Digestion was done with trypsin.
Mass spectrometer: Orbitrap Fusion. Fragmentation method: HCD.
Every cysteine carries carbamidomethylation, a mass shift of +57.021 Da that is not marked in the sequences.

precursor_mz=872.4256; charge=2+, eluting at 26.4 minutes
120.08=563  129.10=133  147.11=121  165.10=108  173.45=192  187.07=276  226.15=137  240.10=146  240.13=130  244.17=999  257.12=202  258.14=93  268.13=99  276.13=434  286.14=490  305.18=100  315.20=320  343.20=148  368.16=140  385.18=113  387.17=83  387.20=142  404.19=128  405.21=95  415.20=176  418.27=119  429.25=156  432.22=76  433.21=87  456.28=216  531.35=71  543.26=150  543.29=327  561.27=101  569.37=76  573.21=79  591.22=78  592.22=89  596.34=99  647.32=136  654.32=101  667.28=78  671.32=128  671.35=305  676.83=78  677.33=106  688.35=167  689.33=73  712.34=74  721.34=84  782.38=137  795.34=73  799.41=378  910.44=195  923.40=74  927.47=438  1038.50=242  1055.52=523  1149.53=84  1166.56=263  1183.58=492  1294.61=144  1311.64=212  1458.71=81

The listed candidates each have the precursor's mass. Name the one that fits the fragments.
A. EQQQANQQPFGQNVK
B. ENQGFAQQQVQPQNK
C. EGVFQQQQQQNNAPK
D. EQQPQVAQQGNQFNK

Candidate C: EGVFQQQQQQNNAPK.

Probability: 99%
What each peak is: y2 at 244.17 | immonium F at 120.08 | y9 at 1055.52 | y10 at 1183.58 | b3 at 286.14 | y8 at 927.47 | int. FQ at 276.13 | y7 at 799.41 | y5 at 543.29 | y3 at 315.20 | y6 at 671.35 | b2 at 187.07 | y10-NH3 at 1166.56 | y9-NH3 at 1038.50 | y11 at 1311.64 | int. QQ at 257.12 | y8-NH3 at 910.44 | b4-H2O at 415.20 | y4 at 429.25 | b5-H2O at 543.26 | y11-NH3 at 1294.61 | y2-H2O at 226.15 | y7-NH3 at 782.38 | y1-H2O at 129.10 | int. FQQ at 404.19 | b6-H2O at 671.32 | y1 at 147.11 | int. QQQ at 385.18 | y6-NH3 at 654.32 | b5 at 561.27 | b3-H2O at 268.13 | a4 at 405.21 | a3 at 258.14 | b4 at 433.21 | y12-NH3^2+ at 721.34 | y12 at 1458.71 | int. GVFQ at 432.22 | b6 at 689.33